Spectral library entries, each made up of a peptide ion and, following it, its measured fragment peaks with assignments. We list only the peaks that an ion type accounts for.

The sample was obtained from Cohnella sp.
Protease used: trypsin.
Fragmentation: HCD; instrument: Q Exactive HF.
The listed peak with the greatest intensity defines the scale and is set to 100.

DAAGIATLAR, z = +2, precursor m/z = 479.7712
159.077 56 a2
175.119 22 y1
187.072 80 b2
258.109 19 b3
313.188 6 int. AAGI
315.130 39 b4
460.288 25 y4
531.326 100 y5
644.414 15 y6
701.431 72 y7
772.468 37 y8
Probability: 99%

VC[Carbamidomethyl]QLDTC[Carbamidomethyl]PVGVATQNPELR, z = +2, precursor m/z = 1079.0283
101.071 14 imm Q
175.119 11 y1
260.106 23 b2
288.202 12 y2
289.096 13 int. C[Carbamidomethyl]Q
357.177 10 int. QLD
388.165 40 b3
402.181 10 int. C[Carbamidomethyl]QL
473.255 6 a4
501.249 14 b4
514.300 39 y4
517.208 14 int. C[Carbamidomethyl]QLD
616.278 12 b5
628.344 25 y5
699.316 9 b6-H2O
717.323 9 b6
756.410 7 y6
849.359 4 a7
857.449 20 y7
859.343 9 b7-H2O
877.357 10 b7
928.483 57 y8
940.975 5 y17-NH3 2+
1027.541 10 y9
1084.575 59 y10
1280.696 100 y12
1440.726 25 y13
1541.784 20 y14
1656.794 26 y15
Probability: 99%

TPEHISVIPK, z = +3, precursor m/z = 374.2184
110.072 19 imm H
129.103 29 y1-H2O
130.087 11 y1-NH3
147.113 23 y1
171.114 7 a2
199.108 8 b2
226.156 20 y2-H2O
244.166 100 y2
340.535 24 y9 3+
357.251 9 y3
364.160 17 int. PEH
397.251 15 y7 2+
452.768 7 y8-H2O 2+
456.320 4 y4
461.773 6 y8 2+
465.209 9 b4
477.247 7 int. PEHI
510.298 21 y9 2+
543.352 18 y5
564.279 4 int. PEHIS
656.434 7 y6
663.348 13 int. PEHISV
746.386 4 b7-H2O
793.492 5 y7
Probability: 99%